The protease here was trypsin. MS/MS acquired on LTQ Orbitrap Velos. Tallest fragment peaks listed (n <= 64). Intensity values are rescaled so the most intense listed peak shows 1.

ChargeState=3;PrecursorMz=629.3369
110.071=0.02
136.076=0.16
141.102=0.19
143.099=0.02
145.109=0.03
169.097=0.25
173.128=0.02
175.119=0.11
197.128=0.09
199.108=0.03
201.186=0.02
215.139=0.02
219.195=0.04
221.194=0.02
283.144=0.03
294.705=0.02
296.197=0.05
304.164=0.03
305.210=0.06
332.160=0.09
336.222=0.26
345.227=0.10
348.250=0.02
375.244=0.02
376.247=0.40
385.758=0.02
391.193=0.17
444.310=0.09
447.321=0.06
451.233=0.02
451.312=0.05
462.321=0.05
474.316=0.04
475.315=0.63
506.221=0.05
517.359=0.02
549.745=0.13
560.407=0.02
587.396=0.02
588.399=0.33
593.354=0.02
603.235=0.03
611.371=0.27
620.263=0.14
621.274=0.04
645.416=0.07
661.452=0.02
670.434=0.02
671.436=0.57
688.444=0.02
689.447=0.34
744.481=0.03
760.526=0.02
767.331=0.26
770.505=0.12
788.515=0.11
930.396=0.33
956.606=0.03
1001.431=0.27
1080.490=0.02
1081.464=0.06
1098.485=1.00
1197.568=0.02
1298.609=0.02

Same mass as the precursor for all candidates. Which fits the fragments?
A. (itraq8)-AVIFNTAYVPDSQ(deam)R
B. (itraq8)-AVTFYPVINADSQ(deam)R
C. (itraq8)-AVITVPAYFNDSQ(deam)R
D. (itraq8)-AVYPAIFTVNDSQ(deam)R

Select C ((itraq8)-AVITVPAYFNDSQ(deam)R).

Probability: 99%
Identified fragments:
y9	1098.49
b2	475.32
b4-H2O	671.44
b1	376.25
b4	689.45
y7	930.40
b3	588.40
y8	1001.43
y6	767.33
int(PA)	169.10
int(PA-CO)	141.10
y3	391.19
Y immonium	136.08
y5	620.26
y9++	549.75
b5-H2O	770.51
b5	788.52
y1	175.12
int(VP)	197.13
int(PAY)	332.16
a2	447.32
intact tag	305.21
y9-NH3	1081.46
y4	506.22
b7	956.61
y5-NH3	603.24
y2	304.16
a3	560.41
a4	661.45
int(IT)	215.14
y11	1298.61
a5	760.53
y10	1197.57
a1	348.25